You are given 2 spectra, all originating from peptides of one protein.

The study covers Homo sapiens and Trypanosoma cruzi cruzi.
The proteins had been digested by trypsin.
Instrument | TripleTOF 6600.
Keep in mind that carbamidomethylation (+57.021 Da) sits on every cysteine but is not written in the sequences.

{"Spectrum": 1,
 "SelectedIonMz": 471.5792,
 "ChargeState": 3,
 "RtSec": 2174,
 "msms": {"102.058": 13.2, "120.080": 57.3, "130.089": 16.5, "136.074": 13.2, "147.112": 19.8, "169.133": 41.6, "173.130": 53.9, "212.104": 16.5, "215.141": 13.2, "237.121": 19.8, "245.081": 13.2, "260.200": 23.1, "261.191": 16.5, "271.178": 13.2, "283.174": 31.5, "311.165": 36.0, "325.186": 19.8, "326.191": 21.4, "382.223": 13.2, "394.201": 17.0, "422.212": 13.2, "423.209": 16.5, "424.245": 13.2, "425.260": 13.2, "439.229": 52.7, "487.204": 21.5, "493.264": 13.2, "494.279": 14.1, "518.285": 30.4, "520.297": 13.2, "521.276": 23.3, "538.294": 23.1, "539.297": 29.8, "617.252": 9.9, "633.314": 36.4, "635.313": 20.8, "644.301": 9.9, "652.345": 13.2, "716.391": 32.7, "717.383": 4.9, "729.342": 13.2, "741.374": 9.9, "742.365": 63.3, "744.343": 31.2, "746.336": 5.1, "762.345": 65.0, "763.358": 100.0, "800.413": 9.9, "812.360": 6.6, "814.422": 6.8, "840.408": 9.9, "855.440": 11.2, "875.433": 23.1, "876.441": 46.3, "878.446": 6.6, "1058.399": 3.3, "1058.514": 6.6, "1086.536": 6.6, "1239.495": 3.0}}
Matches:
1. GGPVQVLEDEELK (secure)
Annotated peaks: [(762.345, "y6"), (439.229, "b5"), (633.314, "y5"), (311.165, "b4"), (283.174, "a4"), (744.343, "y6-H2O"), (518.285, "y4"), (521.276, "b6-NH3"), (260.200, "y2"), (538.294, "b6"), (875.433, "y7"), (487.204, "internal LEDE"), (147.112, "y1"), (325.186, "internal PVQ"), (212.104, "b3"), (520.297, "b6-H2O")]

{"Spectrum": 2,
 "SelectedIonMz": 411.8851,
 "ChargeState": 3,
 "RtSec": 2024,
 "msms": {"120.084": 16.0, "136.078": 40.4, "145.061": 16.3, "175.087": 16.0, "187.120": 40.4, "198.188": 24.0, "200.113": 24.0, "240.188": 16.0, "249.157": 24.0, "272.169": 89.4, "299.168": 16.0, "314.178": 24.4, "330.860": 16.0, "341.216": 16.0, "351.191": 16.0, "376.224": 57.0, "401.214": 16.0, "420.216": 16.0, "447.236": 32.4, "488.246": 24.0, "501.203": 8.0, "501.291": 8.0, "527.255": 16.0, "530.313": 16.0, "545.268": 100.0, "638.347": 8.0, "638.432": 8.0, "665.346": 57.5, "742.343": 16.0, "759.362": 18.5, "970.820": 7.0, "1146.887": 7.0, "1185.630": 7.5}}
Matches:
1. IYVVDVGSEPR (secure)
Annotated peaks: [(545.268, "y5"), (272.169, "y2"), (376.224, "b3"), (136.078, "imm(Y)"), (249.157, "a2"), (488.246, "y4"), (759.362, "y7"), (145.061, "internal GS"), (401.214, "y3"), (527.255, "y5-H2O"), (742.343, "y7-NH3")]

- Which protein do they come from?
  Methanethiol oxidase (SELENBP1, Q13228, Homo sapiens).

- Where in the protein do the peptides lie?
  IYVVDVGSEPR (104-114), GGPVQVLEDEELK (358-370).

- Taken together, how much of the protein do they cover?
  Residue count: 24 covered of 472 total (5%).